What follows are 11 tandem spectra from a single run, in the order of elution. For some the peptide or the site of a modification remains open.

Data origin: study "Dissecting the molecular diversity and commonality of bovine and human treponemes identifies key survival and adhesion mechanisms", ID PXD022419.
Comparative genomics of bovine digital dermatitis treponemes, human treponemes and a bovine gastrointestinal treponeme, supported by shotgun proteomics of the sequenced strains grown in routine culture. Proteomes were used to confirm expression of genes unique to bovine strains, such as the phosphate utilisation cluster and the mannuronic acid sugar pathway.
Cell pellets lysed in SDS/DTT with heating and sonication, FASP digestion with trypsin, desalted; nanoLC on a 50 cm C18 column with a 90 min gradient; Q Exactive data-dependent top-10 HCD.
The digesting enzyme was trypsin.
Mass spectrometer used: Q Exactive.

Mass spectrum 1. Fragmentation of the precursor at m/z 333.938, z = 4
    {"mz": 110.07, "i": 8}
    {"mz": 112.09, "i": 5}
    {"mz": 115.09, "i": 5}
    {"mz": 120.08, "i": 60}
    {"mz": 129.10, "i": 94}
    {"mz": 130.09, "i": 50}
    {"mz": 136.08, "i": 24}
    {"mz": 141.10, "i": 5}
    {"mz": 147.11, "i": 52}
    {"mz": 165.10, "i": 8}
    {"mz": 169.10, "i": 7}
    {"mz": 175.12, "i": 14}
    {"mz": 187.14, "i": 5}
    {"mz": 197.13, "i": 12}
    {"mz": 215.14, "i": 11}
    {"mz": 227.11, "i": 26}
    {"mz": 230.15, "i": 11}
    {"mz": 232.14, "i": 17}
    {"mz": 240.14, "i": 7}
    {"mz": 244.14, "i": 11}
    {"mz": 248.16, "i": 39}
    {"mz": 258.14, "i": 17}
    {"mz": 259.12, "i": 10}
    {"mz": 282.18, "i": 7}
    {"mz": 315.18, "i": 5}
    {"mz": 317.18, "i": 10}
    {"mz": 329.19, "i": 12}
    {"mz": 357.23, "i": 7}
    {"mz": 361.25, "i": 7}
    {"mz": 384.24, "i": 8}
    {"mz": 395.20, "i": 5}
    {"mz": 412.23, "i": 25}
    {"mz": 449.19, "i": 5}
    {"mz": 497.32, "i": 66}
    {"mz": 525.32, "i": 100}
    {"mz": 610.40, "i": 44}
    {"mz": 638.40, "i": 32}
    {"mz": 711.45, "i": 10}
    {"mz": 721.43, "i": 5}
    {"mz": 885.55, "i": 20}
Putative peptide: KIENDLKYPGR
Match confidence: 90%
Modifications: none
Share of listed intensity explained: 12%
Bonds covered: 3 of 10
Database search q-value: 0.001
Peak identities: 112.09 (immonium R-NH3), 136.08 (immonium Y), 165.10 (y3(2+)), 175.12 (y1), 232.14 (y2), 329.19 (y3), 412.23 (b7-H2O(2+))

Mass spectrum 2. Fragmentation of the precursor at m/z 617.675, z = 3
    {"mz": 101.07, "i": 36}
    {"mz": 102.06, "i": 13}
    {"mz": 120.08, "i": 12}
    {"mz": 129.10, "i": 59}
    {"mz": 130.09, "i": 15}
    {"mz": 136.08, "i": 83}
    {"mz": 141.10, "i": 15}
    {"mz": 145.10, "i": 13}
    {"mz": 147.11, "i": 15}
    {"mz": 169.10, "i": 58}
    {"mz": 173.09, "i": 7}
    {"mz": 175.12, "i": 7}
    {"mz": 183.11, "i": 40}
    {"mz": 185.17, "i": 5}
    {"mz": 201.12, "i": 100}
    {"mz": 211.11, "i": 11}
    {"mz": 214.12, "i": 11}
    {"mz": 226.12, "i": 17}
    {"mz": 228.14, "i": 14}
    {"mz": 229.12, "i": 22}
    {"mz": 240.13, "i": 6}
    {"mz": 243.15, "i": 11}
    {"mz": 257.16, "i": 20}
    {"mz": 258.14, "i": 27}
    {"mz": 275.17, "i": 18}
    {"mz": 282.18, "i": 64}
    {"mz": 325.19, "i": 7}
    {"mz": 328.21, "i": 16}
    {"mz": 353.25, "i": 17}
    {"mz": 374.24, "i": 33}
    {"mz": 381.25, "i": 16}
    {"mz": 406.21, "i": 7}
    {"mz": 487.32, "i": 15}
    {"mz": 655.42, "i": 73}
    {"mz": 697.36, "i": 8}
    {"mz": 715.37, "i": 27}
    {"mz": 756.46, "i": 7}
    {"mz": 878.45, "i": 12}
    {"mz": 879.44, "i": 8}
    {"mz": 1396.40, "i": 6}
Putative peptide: EVVNKYYQATPAIVQK
Match confidence: 90%
Modifications: none
Share of listed intensity explained: 86%
Bonds covered: 7 of 15
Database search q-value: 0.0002
Peak identities: 101.07 (immonium Q), 102.06 (a1), 129.10 (y1-H2O), 130.09 (y1-NH3), 136.08 (immonium Y), 141.10 (PA-CO internal), 145.10 (AT-CO internal), 147.11 (y1), 169.10 (PA internal), 173.09 (AT internal), 201.12 (a2), 211.11 (b2-H2O), 214.12 (VN internal), 228.14 (VQ internal), 229.12 (b2), 243.15 (NK internal), 257.16 (y2-H2O), 258.14 (y2-NH3), 275.17 (y2), 282.18 (PAI internal), 328.21 (y6(2+)), 374.24 (y3), 381.25 (PAIV internal), 406.21 (NKY internal), 487.32 (y4), 655.42 (y6), 715.37 (b6-H2O), 756.46 (y7), 878.45 (b7-H2O)

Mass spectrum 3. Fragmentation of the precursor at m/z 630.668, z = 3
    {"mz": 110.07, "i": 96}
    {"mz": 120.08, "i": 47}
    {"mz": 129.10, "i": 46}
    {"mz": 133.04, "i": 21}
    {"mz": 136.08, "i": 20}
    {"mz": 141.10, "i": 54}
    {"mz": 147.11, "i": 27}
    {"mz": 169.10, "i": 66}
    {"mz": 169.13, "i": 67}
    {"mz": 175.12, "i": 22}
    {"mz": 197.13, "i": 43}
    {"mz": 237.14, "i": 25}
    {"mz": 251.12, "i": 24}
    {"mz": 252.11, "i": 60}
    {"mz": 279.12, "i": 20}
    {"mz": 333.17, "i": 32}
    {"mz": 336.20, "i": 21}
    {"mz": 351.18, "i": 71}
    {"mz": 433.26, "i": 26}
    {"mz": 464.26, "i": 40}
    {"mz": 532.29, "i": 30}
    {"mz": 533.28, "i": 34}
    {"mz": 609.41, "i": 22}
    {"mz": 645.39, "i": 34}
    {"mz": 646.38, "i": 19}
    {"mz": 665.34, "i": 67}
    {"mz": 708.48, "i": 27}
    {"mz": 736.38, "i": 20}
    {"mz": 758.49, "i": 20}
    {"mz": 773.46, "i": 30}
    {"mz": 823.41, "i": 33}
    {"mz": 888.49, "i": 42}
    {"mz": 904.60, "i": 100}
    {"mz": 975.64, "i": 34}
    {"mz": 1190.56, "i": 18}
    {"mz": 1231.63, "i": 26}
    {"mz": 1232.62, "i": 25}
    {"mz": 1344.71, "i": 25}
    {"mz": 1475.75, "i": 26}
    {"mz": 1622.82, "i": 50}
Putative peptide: APVFMIDEVDKIGNSVR
Match confidence: 99%
Modifications: none
Share of listed intensity explained: 28%
Bonds covered: 9 of 16
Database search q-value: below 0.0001
Peak identities: 120.08 (immonium F), 141.10 (a2), 169.10 (b2), 175.12 (y1), 532.29 (y5), 773.46 (y7), 888.49 (y8), 1231.63 (y11), 1344.71 (y12), 1475.75 (y13), 1622.82 (y14)

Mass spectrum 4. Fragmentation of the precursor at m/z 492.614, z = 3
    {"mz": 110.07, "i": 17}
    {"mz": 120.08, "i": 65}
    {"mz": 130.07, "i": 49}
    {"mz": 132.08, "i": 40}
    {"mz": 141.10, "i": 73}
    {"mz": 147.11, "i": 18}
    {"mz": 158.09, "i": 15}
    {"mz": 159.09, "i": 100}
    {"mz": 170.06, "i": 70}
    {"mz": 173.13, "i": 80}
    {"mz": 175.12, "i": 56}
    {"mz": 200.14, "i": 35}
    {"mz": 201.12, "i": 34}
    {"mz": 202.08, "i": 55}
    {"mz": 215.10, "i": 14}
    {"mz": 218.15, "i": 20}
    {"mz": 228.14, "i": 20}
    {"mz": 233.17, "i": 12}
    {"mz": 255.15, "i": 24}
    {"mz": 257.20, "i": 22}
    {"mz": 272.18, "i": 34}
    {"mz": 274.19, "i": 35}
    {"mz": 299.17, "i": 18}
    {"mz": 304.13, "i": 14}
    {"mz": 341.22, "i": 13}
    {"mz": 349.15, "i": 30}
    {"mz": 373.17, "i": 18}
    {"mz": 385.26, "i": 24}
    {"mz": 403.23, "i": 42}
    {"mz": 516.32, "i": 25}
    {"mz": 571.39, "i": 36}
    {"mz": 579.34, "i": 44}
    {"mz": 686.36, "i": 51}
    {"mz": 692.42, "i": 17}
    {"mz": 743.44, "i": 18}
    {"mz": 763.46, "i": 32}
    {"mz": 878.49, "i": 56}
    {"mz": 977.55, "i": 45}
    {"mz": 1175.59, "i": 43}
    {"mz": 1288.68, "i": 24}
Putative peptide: SNFLATVNLINAAK
Match confidence: 99%
Modifications: none
Share of listed intensity explained: 26%
Bonds covered: 7 of 13
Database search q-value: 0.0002
Peak identities: 120.08 (immonium F), 147.11 (y1), 200.14 (y2-H2O), 201.12 (y2-NH3), 202.08 (b2), 218.15 (y2), 299.17 (INA internal), 341.22 (NLI internal), 349.15 (b3), 403.23 (y4), 516.32 (y5), 743.44 (y7)

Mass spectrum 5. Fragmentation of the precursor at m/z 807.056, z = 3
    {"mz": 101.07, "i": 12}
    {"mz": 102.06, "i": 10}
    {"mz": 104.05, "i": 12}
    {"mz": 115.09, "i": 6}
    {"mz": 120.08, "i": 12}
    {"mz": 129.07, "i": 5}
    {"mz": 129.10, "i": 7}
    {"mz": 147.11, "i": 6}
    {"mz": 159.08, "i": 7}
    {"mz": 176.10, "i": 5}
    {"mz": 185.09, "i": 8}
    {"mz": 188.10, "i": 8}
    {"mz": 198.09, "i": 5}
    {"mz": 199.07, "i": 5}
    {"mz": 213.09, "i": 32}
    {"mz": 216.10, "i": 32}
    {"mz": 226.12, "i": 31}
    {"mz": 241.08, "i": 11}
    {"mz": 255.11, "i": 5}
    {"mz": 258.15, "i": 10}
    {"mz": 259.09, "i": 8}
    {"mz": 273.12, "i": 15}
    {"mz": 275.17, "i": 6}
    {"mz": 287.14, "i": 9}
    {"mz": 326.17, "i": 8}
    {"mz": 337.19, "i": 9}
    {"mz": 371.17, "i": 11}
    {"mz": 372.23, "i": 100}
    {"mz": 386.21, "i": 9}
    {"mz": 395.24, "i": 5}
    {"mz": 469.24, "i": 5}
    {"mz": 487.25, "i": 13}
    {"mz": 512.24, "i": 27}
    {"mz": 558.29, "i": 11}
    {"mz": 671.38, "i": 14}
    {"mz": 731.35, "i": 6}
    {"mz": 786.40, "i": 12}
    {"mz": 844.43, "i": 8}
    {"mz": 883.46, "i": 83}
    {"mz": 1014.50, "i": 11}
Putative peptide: NTGIQSFITGQEEMPDIADPQK
Match confidence: 99%
Modifications: none
Share of listed intensity explained: 90%
Bonds covered: 12 of 21
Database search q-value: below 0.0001
Peak identities: 102.06 (immonium E), 104.05 (immonium M), 120.08 (immonium F), 129.10 (y1-H2O), 147.11 (y1), 159.08 (TG internal), 185.09 (PD-CO internal), 188.10 (a2), 198.09 (b2-H2O), 199.07 (b2-NH3), 213.09 (PD internal), 216.10 (b2), 226.12 (PQ internal), 241.08 (EE-H2O internal), 255.11 (b3-H2O), 258.15 (y2-NH3), 259.09 (EE internal), 273.12 (b3), 275.17 (y2), 287.14 (TGQ internal), 326.17 (PDI internal), 372.23 (y3), 386.21 (b4), 469.24 (y4-H2O), 487.25 (y4), 512.24 (PDIAD internal), 558.29 (y5), 671.38 (y6), 786.40 (y7), 844.43 (b8-NH3), 883.46 (y8), 1014.50 (y9)

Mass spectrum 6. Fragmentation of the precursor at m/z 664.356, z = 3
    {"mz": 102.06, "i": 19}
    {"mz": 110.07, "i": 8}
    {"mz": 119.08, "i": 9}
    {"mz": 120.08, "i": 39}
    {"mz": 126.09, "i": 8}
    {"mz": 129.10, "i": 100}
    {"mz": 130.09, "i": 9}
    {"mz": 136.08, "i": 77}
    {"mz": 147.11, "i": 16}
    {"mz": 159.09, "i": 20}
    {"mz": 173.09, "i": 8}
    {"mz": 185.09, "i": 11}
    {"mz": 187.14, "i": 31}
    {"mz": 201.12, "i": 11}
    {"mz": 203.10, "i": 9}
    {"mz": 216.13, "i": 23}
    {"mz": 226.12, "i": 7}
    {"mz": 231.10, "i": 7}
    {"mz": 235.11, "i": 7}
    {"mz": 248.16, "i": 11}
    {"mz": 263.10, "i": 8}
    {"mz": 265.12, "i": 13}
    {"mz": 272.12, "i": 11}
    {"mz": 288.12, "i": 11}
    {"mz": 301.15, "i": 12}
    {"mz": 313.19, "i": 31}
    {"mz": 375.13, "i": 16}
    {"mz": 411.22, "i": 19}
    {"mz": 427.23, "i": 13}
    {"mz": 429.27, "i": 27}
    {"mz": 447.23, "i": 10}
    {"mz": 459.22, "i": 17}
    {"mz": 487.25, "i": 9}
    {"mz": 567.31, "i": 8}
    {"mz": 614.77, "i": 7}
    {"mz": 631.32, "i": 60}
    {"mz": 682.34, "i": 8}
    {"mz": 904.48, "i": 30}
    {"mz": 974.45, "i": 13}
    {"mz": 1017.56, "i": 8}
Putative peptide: IKDFITADILTEPSKNW
Match confidence: 90%
Modifications: none
Share of listed intensity explained: 33%
Bonds covered: 4 of 16
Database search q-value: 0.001
Peak identities: 102.06 (immonium E), 120.08 (immonium F), 159.09 (immonium W), 288.12 (TAD internal), 313.19 (PSK internal), 427.23 (PSKN internal), 447.23 (y3), 487.25 (b4-NH3), 631.32 (y5), 904.48 (b8), 1017.56 (b9)
Apparently also in the isolation window: TQAITYVLEYEDGVYTK [z=3] - 147.11 (y1), 248.16 (y2), 301.15 (b3), 411.22 (y3), 567.31 (y5), 682.34 (y6), 974.45 (y8)

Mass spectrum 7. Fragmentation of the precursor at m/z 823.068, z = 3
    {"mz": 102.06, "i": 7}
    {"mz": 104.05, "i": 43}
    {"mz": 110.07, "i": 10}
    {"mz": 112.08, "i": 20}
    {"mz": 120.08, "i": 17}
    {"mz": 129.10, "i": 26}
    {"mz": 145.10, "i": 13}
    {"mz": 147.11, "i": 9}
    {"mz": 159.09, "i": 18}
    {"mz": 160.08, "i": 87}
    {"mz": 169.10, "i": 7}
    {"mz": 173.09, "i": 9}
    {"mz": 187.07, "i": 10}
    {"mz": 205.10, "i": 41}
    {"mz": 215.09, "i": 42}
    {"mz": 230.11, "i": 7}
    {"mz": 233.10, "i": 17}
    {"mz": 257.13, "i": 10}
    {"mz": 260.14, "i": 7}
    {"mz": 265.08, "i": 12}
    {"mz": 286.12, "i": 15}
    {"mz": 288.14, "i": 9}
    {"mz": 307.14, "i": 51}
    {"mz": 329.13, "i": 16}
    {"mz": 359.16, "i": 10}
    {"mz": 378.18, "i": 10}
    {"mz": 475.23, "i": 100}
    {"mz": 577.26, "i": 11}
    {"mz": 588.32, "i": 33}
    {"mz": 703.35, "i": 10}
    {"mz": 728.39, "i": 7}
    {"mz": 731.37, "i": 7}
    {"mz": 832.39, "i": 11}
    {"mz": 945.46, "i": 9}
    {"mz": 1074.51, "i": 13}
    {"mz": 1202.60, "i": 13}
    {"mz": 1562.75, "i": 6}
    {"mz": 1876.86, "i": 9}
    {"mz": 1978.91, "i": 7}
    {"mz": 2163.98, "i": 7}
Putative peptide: IFDDLHSEKELDFFENEALR
Match confidence: 60%
Lower-ranked matches: none of these [40%]
Peak identities: 102.06 (immonium E), 110.07 (immonium H), 120.08 (immonium F), 731.37 (y6)
Apparently also in the isolation window: MTAGETWESC(+57.02)IKEIEDLPAC(+57.02)K [z=3] - 147.11 (y1), 233.10 (b2), 307.14 (y2), 378.18 (y3), 475.23 (y4), 588.32 (y5), 703.35 (y6), 832.39 (y7), 945.46 (y8), 1074.51 (y9), 1202.60 (y10), 1562.75 (y13), 1978.91 (y16)

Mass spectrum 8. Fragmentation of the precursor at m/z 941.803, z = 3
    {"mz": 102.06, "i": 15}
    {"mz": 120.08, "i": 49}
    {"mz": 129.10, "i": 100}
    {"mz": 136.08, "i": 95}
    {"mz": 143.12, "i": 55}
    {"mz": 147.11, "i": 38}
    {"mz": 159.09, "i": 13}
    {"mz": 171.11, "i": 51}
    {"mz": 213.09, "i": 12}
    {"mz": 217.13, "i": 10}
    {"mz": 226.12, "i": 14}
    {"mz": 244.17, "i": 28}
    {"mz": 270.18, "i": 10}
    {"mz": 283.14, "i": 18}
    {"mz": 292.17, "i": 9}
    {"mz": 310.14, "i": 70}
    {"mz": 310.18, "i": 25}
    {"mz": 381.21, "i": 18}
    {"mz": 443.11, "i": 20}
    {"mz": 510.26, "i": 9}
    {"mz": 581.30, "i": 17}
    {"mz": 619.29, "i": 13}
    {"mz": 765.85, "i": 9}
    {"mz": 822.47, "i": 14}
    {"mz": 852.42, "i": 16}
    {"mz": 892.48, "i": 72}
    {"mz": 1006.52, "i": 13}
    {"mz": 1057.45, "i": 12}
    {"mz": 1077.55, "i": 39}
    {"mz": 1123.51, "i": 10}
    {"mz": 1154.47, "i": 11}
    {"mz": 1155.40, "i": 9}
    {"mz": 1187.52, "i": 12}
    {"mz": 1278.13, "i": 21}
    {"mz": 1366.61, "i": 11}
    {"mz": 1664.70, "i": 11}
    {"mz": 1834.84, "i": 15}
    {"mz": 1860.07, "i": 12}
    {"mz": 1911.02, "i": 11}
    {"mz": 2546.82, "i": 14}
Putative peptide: GLVPPDPFSTWEEYKANPTLAEAYK
Match confidence: 90%
Modifications: none
Share of listed intensity explained: 72%
Bonds covered: 10 of 24
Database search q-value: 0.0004
Peak identities: 102.06 (immonium E), 120.08 (immonium F), 129.10 (y1-H2O), 136.08 (immonium Y), 143.12 (a2), 147.11 (y1), 159.09 (immonium W), 171.11 (b2), 213.09 (PD internal), 270.18 (b3), 292.17 (y2-H2O), 310.14 (PPD internal), 310.18 (y2), 381.21 (y3), 510.26 (y4), 581.30 (y5), 619.29 (PFSTW internal), 892.48 (y8), 1006.52 (y9), 1077.55 (y10)

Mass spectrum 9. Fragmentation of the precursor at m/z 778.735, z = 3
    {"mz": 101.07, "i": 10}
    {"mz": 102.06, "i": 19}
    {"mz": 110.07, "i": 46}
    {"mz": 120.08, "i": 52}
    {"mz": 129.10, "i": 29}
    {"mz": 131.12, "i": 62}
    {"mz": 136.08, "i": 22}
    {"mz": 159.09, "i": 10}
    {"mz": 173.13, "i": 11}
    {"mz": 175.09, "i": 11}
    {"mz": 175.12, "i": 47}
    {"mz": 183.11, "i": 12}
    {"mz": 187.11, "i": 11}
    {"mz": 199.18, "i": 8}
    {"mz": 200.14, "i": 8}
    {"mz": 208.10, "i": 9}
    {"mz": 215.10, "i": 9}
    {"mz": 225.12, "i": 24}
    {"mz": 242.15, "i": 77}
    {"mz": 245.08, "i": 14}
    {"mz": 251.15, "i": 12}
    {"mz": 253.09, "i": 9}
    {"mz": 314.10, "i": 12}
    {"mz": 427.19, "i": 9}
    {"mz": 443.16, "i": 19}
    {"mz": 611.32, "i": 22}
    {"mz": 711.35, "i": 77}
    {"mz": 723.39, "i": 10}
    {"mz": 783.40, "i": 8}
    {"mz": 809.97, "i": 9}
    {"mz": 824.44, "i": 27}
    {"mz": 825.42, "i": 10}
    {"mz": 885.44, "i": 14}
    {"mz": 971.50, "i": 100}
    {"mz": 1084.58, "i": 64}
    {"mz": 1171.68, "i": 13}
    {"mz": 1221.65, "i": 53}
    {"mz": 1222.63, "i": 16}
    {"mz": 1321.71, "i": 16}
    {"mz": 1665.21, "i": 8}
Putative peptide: IQVDESLNDVHLFLPYFER
Match confidence: 90%
Modifications: none
Share of listed intensity explained: 69%
Bonds covered: 7 of 18
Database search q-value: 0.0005
Peak identities: 101.07 (immonium Q), 102.06 (immonium E), 110.07 (immonium H), 120.08 (immonium F), 136.08 (immonium Y), 175.12 (y1), 187.11 (VD-CO internal), 215.10 (VD internal), 225.12 (b2-NH3), 242.15 (b2), 245.08 (DE internal), 251.15 (HL internal), 611.32 (y9(2+)), 711.35 (y5), 824.44 (y6), 971.50 (y7), 1084.58 (y8), 1221.65 (y9)

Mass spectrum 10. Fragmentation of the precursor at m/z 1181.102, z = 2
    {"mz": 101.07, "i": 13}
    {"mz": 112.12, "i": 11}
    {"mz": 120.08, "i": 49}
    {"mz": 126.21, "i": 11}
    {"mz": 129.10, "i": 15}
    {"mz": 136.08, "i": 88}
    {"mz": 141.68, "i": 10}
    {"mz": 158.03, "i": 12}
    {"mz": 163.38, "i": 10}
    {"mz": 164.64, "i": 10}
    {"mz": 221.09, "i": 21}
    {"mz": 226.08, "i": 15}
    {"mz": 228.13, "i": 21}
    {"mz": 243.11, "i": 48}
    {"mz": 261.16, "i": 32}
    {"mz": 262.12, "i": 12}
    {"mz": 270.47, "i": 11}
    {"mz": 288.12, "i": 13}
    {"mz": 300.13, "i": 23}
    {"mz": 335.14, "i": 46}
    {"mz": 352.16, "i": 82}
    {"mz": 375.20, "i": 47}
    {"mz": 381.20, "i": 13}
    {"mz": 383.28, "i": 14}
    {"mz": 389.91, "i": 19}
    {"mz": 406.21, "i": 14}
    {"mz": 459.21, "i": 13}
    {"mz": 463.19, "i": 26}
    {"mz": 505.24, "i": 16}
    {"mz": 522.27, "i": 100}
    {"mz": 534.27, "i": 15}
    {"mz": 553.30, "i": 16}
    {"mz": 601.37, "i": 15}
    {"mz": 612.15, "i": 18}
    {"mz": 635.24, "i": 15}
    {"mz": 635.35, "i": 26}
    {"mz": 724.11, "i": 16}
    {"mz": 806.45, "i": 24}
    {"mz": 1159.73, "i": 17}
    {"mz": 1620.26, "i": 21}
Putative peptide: YGNQVFGFVTGVGTEGLIFNNK
Match confidence: 90%
Modifications: none
Share of listed intensity explained: 58%
Bonds covered: 7 of 21
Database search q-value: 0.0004
Peak identities: 101.07 (immonium Q), 120.08 (immonium F), 129.10 (y1-H2O), 136.08 (immonium Y), 221.09 (b2), 228.13 (QV internal), 243.11 (NQ internal), 261.16 (y2), 262.12 (FN internal), 300.13 (GNQ internal), 335.14 (b3), 375.20 (y3), 463.19 (b4), 505.24 (y4-NH3), 522.27 (y4), 635.35 (y5)

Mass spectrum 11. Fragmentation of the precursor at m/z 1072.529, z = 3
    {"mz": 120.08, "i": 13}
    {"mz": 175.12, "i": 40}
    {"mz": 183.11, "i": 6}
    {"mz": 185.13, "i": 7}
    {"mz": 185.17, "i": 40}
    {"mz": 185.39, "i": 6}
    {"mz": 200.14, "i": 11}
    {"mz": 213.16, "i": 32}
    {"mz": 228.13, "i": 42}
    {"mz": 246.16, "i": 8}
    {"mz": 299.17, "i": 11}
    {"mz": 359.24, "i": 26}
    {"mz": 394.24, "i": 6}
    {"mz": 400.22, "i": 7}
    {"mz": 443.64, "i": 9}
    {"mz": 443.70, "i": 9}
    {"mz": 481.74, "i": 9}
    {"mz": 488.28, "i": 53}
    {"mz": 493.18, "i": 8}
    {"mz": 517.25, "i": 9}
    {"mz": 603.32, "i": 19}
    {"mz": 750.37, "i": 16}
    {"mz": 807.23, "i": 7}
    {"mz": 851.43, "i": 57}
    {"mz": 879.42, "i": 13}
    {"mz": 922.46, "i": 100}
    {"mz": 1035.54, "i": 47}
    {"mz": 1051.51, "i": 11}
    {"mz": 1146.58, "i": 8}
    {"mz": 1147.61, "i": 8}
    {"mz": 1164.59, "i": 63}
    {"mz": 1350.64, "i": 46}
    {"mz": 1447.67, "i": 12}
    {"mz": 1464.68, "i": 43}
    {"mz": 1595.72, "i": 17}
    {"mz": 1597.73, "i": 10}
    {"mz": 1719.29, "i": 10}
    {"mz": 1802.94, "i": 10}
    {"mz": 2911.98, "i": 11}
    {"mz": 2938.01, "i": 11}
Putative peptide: VIFDM(+15.99)TGVTALNIASAMNGEELATFDELAR
Match confidence: 99%
Modifications: oxidation on M5
Share of listed intensity explained: 85%
Bonds covered: 16 of 29
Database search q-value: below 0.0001
Peak identities: 120.08 (immonium F), 175.12 (y1), 185.13 (AL internal), 185.17 (a2), 200.14 (LN-CO internal), 213.16 (b2), 228.13 (LN internal), 246.16 (y2), 299.17 (ALN internal), 359.24 (y3), 400.22 (TALN internal), 488.28 (y4), 603.32 (y5), 750.37 (y6), 851.43 (y7), 879.42 (b8), 922.46 (y8), 1035.54 (y9), 1051.51 (b10), 1146.58 (b11-H2O), 1164.59 (b11), 1350.64 (y12), 1447.67 (y13-NH3), 1464.68 (y13), 1595.72 (y14)